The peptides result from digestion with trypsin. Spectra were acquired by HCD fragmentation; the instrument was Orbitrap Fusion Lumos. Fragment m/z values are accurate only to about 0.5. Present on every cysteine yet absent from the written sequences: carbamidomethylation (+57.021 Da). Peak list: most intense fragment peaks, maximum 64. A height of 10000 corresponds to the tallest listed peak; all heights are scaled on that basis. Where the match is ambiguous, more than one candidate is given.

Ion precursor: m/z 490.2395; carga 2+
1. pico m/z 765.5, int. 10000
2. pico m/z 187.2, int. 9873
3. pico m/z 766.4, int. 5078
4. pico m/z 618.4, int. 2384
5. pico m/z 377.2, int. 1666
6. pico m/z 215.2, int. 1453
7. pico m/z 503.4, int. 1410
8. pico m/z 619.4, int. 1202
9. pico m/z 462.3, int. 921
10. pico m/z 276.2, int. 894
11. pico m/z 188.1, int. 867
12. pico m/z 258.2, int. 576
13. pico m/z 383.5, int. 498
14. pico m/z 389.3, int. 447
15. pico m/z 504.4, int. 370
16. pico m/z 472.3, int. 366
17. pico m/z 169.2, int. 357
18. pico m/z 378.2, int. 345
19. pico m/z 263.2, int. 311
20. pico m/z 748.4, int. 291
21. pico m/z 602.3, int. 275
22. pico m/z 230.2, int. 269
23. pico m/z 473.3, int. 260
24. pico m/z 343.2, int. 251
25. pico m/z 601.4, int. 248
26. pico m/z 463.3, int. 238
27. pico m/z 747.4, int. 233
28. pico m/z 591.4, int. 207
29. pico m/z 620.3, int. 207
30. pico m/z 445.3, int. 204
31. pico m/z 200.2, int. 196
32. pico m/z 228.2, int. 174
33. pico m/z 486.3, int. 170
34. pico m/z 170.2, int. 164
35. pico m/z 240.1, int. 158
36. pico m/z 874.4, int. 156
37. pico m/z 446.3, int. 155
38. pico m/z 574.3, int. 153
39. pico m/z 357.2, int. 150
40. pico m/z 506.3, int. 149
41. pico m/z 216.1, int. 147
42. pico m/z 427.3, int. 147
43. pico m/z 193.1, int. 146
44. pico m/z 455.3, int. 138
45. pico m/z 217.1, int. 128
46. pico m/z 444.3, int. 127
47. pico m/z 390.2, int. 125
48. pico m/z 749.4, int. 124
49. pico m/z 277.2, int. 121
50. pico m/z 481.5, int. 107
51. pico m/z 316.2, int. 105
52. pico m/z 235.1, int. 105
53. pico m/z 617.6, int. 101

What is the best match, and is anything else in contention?
1. DVFDNIEK, near certain

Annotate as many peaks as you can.
276.2  y2
389.3  y3
503.4  y4
618.4  y5
765.5  y6
383.5  y6²⁺
215.2  b2
591.4  b5
258.2  y2-H2O
601.4  y5-NH3
747.4  y6-H2O
748.4  y6-NH3
187.2  a2
390.2  y3 M+1
504.4  y4 M+1
619.4  y5 M+1
749.4  y6-NH3 M+1
766.4  y6 M+1